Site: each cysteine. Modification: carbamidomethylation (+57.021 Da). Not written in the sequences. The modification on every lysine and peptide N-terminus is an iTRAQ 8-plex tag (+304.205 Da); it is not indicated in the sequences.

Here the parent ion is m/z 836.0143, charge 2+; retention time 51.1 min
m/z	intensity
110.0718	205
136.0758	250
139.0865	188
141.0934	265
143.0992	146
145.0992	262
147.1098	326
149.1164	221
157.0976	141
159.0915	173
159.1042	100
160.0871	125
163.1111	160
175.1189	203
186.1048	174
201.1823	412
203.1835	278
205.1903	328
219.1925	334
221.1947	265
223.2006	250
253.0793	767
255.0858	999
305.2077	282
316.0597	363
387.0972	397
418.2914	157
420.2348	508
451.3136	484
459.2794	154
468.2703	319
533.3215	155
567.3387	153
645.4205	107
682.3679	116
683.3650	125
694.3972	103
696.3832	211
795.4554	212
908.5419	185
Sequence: DLYVLLAQK [99%]
Formula: C64[13C]14H131N17[15N]2O20
Mass error: -5.2 ppm
Intensity explained: 19%
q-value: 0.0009
Neutral mass: 1670.014 Da
Order not shown by the fragments: L6-Q8
Annotated peaks:
110.0718	205	?
136.0758	250	imm(Y)
139.0865	188	?
141.0934	265	?
143.0992	146	?
145.0992	262	?
147.1098	326	?
149.1164	221	?
157.0976	141	?
159.0915	173	?
159.1042	100	?
160.0871	125	?
163.1111	160	?
175.1189	203	?
186.1048	174	?
201.1823	412	?
203.1835	278	?
205.1903	328	?
219.1925	334	?
221.1947	265	?
223.2006	250	?
253.0793	767	?
255.0858	999	?
305.2077	282	?
316.0597	363	?
387.0972	397	?
418.2914	157	?
420.2348	508	b1
451.3136	484	y1
459.2794	154	?
468.2703	319	?
533.3215	155	b2
567.3387	153	?
645.4205	107	?
682.3679	116	?
683.3650	125	?
694.3972	103	?
696.3832	211	b3
795.4554	212	b4
908.5419	185	b5

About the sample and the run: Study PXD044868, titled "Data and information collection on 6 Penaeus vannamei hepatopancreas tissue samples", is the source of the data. Taxon: Penaeus vannamei. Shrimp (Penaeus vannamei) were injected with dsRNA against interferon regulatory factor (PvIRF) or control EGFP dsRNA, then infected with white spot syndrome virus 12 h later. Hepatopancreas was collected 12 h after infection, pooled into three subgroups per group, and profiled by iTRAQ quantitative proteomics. Sample conditions: material: hepatopancreas; treatment: white spot syndrome virus infection; time: 12 h post infection. Proteolytic enzyme: trypsin. Instrument | Q Exactive HF.